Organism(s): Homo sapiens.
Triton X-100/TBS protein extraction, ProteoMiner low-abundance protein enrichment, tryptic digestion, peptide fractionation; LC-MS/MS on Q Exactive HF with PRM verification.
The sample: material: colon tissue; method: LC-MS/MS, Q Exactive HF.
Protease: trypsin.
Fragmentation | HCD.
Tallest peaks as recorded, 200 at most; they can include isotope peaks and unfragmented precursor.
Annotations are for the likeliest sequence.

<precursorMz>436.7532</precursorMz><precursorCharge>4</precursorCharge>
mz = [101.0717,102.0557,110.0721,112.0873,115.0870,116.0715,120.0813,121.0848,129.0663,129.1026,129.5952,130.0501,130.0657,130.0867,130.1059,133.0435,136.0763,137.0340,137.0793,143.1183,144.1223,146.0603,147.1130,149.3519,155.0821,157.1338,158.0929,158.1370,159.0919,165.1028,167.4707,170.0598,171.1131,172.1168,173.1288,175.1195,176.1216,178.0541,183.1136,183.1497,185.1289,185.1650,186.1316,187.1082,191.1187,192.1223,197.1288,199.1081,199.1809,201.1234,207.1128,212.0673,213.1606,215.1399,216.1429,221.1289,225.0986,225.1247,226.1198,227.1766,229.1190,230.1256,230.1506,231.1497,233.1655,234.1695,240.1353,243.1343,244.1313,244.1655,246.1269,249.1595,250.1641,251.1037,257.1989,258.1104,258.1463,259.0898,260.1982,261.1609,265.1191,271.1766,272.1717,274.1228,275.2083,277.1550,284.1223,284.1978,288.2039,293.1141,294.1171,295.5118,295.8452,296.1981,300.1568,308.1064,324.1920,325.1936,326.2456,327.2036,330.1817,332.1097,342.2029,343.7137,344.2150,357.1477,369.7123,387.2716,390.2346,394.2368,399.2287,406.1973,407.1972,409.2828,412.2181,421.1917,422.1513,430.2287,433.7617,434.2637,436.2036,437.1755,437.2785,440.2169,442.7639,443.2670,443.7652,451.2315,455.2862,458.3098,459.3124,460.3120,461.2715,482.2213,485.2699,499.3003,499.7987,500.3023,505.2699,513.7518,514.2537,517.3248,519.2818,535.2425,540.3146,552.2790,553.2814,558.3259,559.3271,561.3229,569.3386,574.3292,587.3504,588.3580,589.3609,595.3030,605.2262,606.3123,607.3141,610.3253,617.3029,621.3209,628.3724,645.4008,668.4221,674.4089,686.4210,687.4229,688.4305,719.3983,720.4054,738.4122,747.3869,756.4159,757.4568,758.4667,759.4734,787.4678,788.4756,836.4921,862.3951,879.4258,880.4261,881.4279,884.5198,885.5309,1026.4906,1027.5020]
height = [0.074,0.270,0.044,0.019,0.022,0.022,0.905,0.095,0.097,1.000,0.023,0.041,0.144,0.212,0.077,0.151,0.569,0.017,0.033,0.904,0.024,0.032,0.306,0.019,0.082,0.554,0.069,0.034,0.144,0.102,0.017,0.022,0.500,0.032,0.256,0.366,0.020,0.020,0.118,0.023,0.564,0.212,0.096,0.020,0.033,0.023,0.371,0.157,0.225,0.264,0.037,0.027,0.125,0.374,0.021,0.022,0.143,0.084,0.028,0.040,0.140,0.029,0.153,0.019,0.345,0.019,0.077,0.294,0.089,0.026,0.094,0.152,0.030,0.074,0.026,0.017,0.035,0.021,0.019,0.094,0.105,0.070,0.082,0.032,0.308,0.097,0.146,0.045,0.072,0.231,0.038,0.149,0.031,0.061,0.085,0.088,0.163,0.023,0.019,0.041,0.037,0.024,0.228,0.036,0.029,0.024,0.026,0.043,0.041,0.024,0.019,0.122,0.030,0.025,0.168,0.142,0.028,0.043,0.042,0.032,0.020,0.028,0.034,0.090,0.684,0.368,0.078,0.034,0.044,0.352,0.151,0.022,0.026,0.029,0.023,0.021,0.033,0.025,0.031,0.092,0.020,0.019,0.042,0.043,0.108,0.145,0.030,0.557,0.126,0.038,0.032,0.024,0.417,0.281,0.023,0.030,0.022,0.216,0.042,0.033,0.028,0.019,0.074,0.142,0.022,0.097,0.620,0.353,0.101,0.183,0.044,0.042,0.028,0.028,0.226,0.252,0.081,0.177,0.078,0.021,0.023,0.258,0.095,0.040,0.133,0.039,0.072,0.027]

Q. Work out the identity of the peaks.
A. a1 102.0557, y1-H2O 129.1026, y2-NH3(2+) 129.5952, y1-NH3 130.0867, immonium Y 136.0763, immonium Y M+1 137.0793, y1 147.1130, a2 215.1399, a2 M+1 216.1429, b2-H2O 225.1247, b2 243.1343, y2-H2O 257.1989, y2 275.2083, int(PGE) 284.1223, y8(3+) 295.5118, y8(3+) M+1 295.8452, b3-H2O 324.1920, b3-H2O M+1 325.1936, int(LVL) 326.2456, int(PTK) 327.2036, b3 342.2029, y6(2+) 343.7137, y6(2+) M+1 344.2150, y7(2+) 394.2368, int(LYE) 406.1973, int(LYE) M+1 407.1972, int(KPGE) 412.2181, y8-H2O(2+) 433.7617, y8-H2O(2+) M+1 434.2637, y8(2+) 442.7639, y8(2+) M+1 443.2670, y8(2+) M+2 443.7652, b4 455.2862, y4 461.2715, int(VLYE) 505.2699, int(LYEI) 519.2818, y5-H2O 540.3146, y5 558.3259, y5 M+1 559.3271, y6 686.4210, y6 M+1 687.4229, y6 M+2 688.4305, a6 719.3983, a6 M+1 720.4054, b6 747.3869, y7 787.4678, y7 M+1 788.4756, y8 884.5198, y8 M+1 885.5309

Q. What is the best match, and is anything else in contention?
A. ELVLYEIPTKPGEKK
Confidence in the match: 0.99
Competing matches: n/a